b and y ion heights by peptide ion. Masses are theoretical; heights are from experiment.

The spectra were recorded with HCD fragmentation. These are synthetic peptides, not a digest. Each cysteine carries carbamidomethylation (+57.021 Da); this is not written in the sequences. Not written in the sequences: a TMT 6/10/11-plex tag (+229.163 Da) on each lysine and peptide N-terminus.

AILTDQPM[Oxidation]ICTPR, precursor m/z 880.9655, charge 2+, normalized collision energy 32
(175.119,7) (y1+) / (272.172,19) (y2+) / (301.207,75) (b1+) / (373.219,7) (y3+) / (414.291,70) (b2+) /
(527.375,44) (b3+) / (533.250,7) (y4+) / (628.423,17) (b4+) / (646.334,6) (y5+) / (743.450,100) (b5+) /
(871.509,50) (b6+) / (890.422,9) (y7+) / (968.561,2) (b7+) / (1018.481,21) (y8+) / (1115.597,3) (b8+) /
(1133.508,4) (y9+) / (1228.681,2) (b9+) / (1234.555,8) (y10+) / (1347.640,7) (y11+) / (1460.724,4) (y12+) /
(1586.812,2) (b12+)

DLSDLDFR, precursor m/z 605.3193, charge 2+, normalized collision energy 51
(175.119,74) (y1+) / (322.187,100) (y2+) / (345.197,60) (b1+) / (458.281,11) (b2+) / (545.313,10) (b3+) /
(550.298,4) (y4+) / (660.340,35) (b4+) / (773.424,1) (b5+) / (865.441,1) (y7+) / (888.451,2) (b6+)

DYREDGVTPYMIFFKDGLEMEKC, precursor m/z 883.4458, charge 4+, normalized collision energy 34
(179.048,13) (y1+) / (332.684,5) (b3++) / (345.197,47) (b1+) / (454.719,100) (b5++) / (483.230,15) (b6++) /
(532.764,12) (b7++) / (536.306,14) (y2+) / (583.288,24) (b8++) / (631.814,7) (b9++) / (665.349,16) (y3+) /
(713.346,39) (b10++) / (778.866,35) (b11++) / (784.415,12) (y9++) / (793.404,7) (b4+) / (796.389,10) (y4+) /
(812.749,18) (b16+++) / (835.408,15) (b12++) / (857.949,19) (y10++) / (869.450,9) (b18+++) / (908.431,13) (b5+) /
(908.943,7) (b13++) / (912.465,7) (b19+++) / (925.432,14) (y5+) / (931.483,26) (y11++) / (988.025,24) (y12++) /
(1038.516,8) (y6+) / (1053.546,15) (y13++) / (1062.862,7) (y22+++) / (1064.521,6) (b7+) / (1095.538,34) (y7+) /
(1135.077,8) (y14++) / (1165.569,7) (b8+) / (1183.604,28) (y15++) / (1210.565,15) (y8+) / (1312.172,11) (y18++)

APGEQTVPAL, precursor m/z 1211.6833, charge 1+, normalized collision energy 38
(203.139,1) (y2+) / (300.192,11) (y3+) / (301.207,100) (b1+) / (398.260,6) (b2+) / (399.260,2) (y4+) /
(455.282,10) (b3+) / (584.324,53) (b4+) / (712.383,62) (b5+) / (813.430,71) (b6+) / (912.499,16) (b7+) /
(1080.589,1) (b9+)

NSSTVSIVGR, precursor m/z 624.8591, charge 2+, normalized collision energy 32
(175.119,72) (y1+) / (232.140,16) (y2+) / (331.209,14) (y3+) / (344.213,47) (b1+) / (431.245,21) (b2+) /
(444.293,7) (y4+) / (518.277,18) (b3+) / (531.325,21) (y5+) / (619.325,48) (b4+) / (630.393,16) (y6+) /
(718.393,47) (b5+) / (731.441,19) (y7+) / (805.425,100) (b6+) / (818.473,31) (y8+) / (905.505,59) (y9+) /
(918.509,65) (b7+) / (1017.578,34) (b8+) / (1074.599,38) (b9+)

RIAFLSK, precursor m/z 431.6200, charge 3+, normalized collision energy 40
(193.639,24) (b1++) / (232.158,1) (y2++) / (250.181,4) (b2++) / (285.700,12) (b3++) / (359.234,14) (b4++) /
(376.276,30) (y1+) / (386.271,12) (b1+) / (415.776,7) (b5++) / (459.292,4) (b6++) / (463.308,100) (y2+) /
(499.355,3) (b2+) / (570.393,13) (b3+) / (576.392,30) (y3+) / (717.461,15) (b4+) / (723.460,9) (y4+) /
(794.497,6) (y5+) / (830.545,4) (b5+) / (907.581,4) (y6+) / (917.577,3) (b6+)

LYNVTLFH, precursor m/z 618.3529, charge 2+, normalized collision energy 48
(156.077,98) (y1+) / (303.145,8) (y2+) / (343.254,40) (b1+) / (506.318,40) (b2+) / (620.361,100) (b3+) /
(719.429,25) (b4+) / (820.477,13) (b5+)

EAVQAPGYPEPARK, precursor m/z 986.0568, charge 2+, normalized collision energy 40
(359.213,61) (b1+) / (376.276,100) (y1+) / (430.250,84) (b2+) / (529.318,62) (b3+) / (532.377,6) (y2+) /
(622.353,8) (y9++) / (657.377,98) (b4+) / (700.467,52) (y4+) / (728.414,41) (b5+) / (825.467,5) (b6+) /
(882.488,9) (b7+) / (926.562,21) (y6+) / (1045.552,8) (b8+) / (1089.625,6) (y7+) / (1146.647,9) (y8+) /
(1243.700,62) (y9+) / (1314.737,26) (y10+) / (1442.795,15) (y11+) / (1541.864,11) (y12+) / (1595.838,5) (b13+) /
(1612.901,13) (y13+)

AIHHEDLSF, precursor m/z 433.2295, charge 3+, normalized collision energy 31
(166.086,37) (y1+) / (253.118,5) (y2+) / (301.207,4) (b1+) / (344.708,14) (b4++) / (409.230,23) (b5++) /
(414.291,14) (b2+) / (466.743,100) (b6++) / (523.285,10) (b7++) / (551.350,49) (b3+) / (566.801,5) (b8++) /
(688.409,3) (b4+)

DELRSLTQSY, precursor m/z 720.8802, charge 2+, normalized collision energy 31
(182.081,37) (y1+) / (269.113,42) (y2+) / (345.197,64) (b1+) / (397.172,12) (y3+) / (415.732,15) (b5++) /
(472.274,15) (b6++) / (474.240,70) (b2+) / (522.798,25) (b7++) / (586.827,100) (b8++) / (587.324,77) (b3+) /
(630.343,97) (b9++) / (743.425,13) (b4+) / (854.437,17) (y7+) / (943.541,6) (b6+) / (967.521,76) (y8+) /
(1044.589,17) (b7+) / (1096.563,75) (y9+) / (1172.647,12) (b8+)

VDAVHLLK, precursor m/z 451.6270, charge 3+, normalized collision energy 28
(370.255,28) (y4++) / (376.219,100) (b5++) / (376.276,27) (y1+) / (432.761,22) (b6++) / (444.266,7) (b2+) /
(455.308,4) (y6++) / (489.360,48) (y2+) / (515.303,11) (b3+) / (602.444,23) (y3+) / (614.371,33) (b4+) /
(739.503,1) (y4+) / (751.430,3) (b5+)